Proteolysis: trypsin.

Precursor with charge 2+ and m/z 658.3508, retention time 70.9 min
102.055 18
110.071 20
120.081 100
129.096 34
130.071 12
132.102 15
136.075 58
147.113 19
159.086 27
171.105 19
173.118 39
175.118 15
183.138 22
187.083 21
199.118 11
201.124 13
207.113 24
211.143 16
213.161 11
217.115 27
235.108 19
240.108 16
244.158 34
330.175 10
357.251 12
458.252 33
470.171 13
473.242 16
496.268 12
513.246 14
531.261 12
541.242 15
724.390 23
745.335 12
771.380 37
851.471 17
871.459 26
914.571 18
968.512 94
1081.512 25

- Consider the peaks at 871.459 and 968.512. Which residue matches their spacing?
  Difference 97.053, in line with proline (P) (residue mass 97.053).

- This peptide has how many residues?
  Number of residues: 11.

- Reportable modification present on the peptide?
  No, nothing to report.

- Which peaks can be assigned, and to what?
  y1 = 147.113, y6 = 724.390, y7 = 871.459, y8 = 968.512, b2 = 235.108, a2 = 207.113, PFLD internal = 473.242, imm. F = 120.081, imm. Y = 136.075

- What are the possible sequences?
  1) FSLPFLDVSYK [very strong, 99%]

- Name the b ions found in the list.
  b2.

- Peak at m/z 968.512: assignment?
  Identity of m/z 968.512: y8 - the last 8 residues (PFLDVSYK), charge 1+.

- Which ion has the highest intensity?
  The signal at m/z 120.081 corresponds to imm. F, namely the immonium ion of phenylalanine.

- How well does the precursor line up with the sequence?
  Calculated m/z 658.3503 implies an error of +0.8 ppm.